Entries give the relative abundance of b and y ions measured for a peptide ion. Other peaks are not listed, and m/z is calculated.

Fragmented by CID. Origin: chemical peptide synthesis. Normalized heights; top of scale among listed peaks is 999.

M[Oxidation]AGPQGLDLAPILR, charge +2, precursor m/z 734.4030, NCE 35
BEGIN PEAKS
219.080 / 31 b2;
276.101 / 36 b3;
288.203 / 24 y2;
373.154 / 6 b4;
399.248 / 1 y7(2+);
401.287 / 12 y3;
484.300 / 26 y9(2+);
498.340 / 999 y4;
501.213 / 91 b5;
548.330 / 8 y10(2+);
558.234 / 30 b6;
569.377 / 372 y5;
596.856 / 302 y11(2+);
625.367 / 571 y12(2+);
660.885 / 15 y13(2+);
671.318 / 149 b7;
682.461 / 224 y6;
786.345 / 93 b8;
797.488 / 444 y7;
899.429 / 151 b9;
910.572 / 110 y8;
967.594 / 430 y9;
970.466 / 457 b10;
1067.519 / 9 b11;
1095.652 / 18 y10;
1180.603 / 40 b12;
1192.705 / 149 y11;
1249.726 / 90 y12;
1293.687 / 80 b13;
1320.763 / 14 y13
END PEAKS

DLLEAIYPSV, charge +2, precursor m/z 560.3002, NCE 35
BEGIN PEAKS
205.118 / 6 y2;
229.118 / 38 b2;
302.171 / 55 y3;
342.202 / 35 b3;
465.234 / 817 y4;
471.245 / 40 b4;
542.282 / 321 b5;
578.318 / 17 y5;
649.356 / 30 y6;
655.366 / 999 b6;
778.398 / 50 y7;
818.429 / 84 b7;
891.482 / 52 y8;
915.482 / 4 b8;
1002.514 / 157 b9;
1004.566 / 7 y9
END PEAKS

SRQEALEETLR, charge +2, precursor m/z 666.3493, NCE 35
BEGIN PEAKS
244.140 / 174 b2;
286.643 / 3 b5(2+);
288.203 / 69 y2;
324.172 / 22 y5(2+);
343.185 / 13 b6(2+);
372.199 / 130 b3;
380.714 / 19 y6(2+);
389.251 / 526 y3;
407.706 / 15 b7(2+);
416.232 / 3 y7(2+);
472.228 / 22 b8(2+);
501.242 / 512 b4;
518.293 / 739 y4;
522.751 / 22 b9(2+);
544.783 / 69 y9(2+);
572.279 / 146 b5;
579.293 / 21 b10(2+);
622.833 / 81 y10(2+);
647.336 / 376 y5;
685.363 / 289 b6;
760.420 / 390 y6;
814.405 / 859 b7;
831.457 / 999 y7;
943.448 / 753 b8;
960.500 / 364 y8;
1044.496 / 269 b9;
1088.558 / 556 y9;
1157.580 / 340 b10;
1244.659 / 1 y10
END PEAKS

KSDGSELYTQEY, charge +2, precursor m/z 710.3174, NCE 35
BEGIN PEAKS
216.134 / 3 b2;
311.124 / 109 y2;
331.161 / 10 b3;
359.174 / 116 b7(2+);
388.183 / 8 b4;
439.182 / 101 y3;
440.706 / 13 b8(2+);
475.215 / 44 b5;
491.230 / 16 b9(2+);
540.230 / 396 y4;
555.259 / 61 b10(2+);
604.257 / 184 b6;
619.780 / 999 b11(2+);
703.293 / 62 y5;
717.341 / 174 b7;
816.377 / 107 y6;
880.405 / 811 b8;
945.420 / 32 y7;
981.452 / 267 b9;
1032.452 / 10 y8;
1089.474 / 12 y9;
1109.511 / 455 b10;
1204.500 / 20 y10;
1238.554 / 141 b11;
1291.532 / 1 y11
END PEAKS

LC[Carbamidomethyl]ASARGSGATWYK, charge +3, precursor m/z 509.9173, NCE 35
BEGIN PEAKS
147.113 / 2 y1;
155.592 / 1 y2(2+);
274.122 / 90 b2;
299.155 / 2 y4(2+);
310.176 / 5 y2;
330.168 / 5 b6(2+);
345.159 / 17 b3;
358.679 / 3 b7(2+);
363.184 / 1 y6(2+);
402.195 / 7 b8(2+);
406.701 / 3 y7(2+);
430.706 / 9 b9(2+);
432.191 / 3 b4;
435.211 / 1 y8(2+);
466.224 / 15 b10(2+);
513.262 / 1 y9(2+);
548.780 / 16 y10(2+);
592.296 / 139 y11(2+);
597.303 / 5 y4;
609.788 / 5 b12(2+);
627.815 / 999 y12(2+);
668.340 / 5 y5;
691.320 / 4 b13(2+);
707.830 / 284 y13(2+);
716.351 / 3 b7;
725.362 / 7 y6;
803.383 / 1 b8;
812.394 / 2 y7;
860.404 / 2 b9;
869.415 / 3 y8;
931.441 / 1 b10;
1032.489 / 2 b11;
1183.585 / 1 y11;
1218.568 / 1 b12
END PEAKS

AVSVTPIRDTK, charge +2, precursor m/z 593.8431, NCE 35
BEGIN PEAKS
171.113 / 18 b2;
248.160 / 410 y2;
258.145 / 57 b3;
357.213 / 19 b4;
363.187 / 16 y3;
365.216 / 34 y6(2+);
415.740 / 81 y7(2+);
458.261 / 82 b5;
465.274 / 62 y8(2+);
470.267 / 3 b9(2+);
508.790 / 662 y9(2+);
519.289 / 48 y4;
520.790 / 15 b10(2+);
555.314 / 6 b6;
558.325 / 69 y10(2+);
632.373 / 19 y5;
668.398 / 4 b7;
729.425 / 913 y6;
824.499 / 28 b8;
830.473 / 567 y7;
929.541 / 77 y8;
939.526 / 999 b9;
1016.573 / 260 y9;
1040.573 / 79 b10;
1115.642 / 1 y10
END PEAKS

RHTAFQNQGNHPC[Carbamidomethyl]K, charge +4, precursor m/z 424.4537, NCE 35
BEGIN PEAKS
147.587 / 74 b2(2+);
156.089 / 6 b4(3+);
181.090 / 4 y4(3+);
198.111 / 141 b3(2+);
202.602 / 39 y3(2+);
233.630 / 189 b4(2+);
238.111 / 3 y6(3+);
271.131 / 35 y4(2+);
285.812 / 30 b7(3+);
294.167 / 281 b2;
307.143 / 123 y2;
307.164 / 123 b5(2+);
318.812 / 10 y8(3+);
328.153 / 410 y5(2+);
356.663 / 114 y6(2+);
361.498 / 16 y9(3+);
371.193 / 219 b6(2+);
385.520 / 85 b10(3+);
404.196 / 192 y3;
410.521 / 423 y10(3+);
420.693 / 5 y7(2+);
428.215 / 27 b7(2+);
466.252 / 273 b4;
467.882 / 119 y12(3+);
477.714 / 379 y8(2+);
492.244 / 56 b8(2+);
520.755 / 9 b9(2+);
541.255 / 206 y4;
541.743 / 206 y9(2+);
577.776 / 30 b10(2+);
613.320 / 81 b5;
615.278 / 999 y10(2+);
646.306 / 7 b11(2+);
650.796 / 174 y11(2+);
655.298 / 29 y5;
701.320 / 33 y12(2+);
712.320 / 59 y6;
741.379 / 4 b6;
769.849 / 21 y13(2+);
840.378 / 5 y7;
855.422 / 1 b7;
954.421 / 16 y8
END PEAKS

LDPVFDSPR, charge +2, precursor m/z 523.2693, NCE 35
BEGIN PEAKS
229.118 / 286 b2;
237.619 / 1 y4(2+);
272.172 / 63 y2;
326.171 / 35 b3;
359.204 / 189 y3;
360.687 / 29 y6(2+);
425.239 / 198 b4;
474.231 / 300 y4;
572.308 / 170 b5;
621.299 / 750 y5;
687.335 / 133 b6;
720.367 / 93 y6;
774.367 / 44 b7;
817.420 / 999 y7;
871.420 / 4 b8;
932.447 / 21 y8
END PEAKS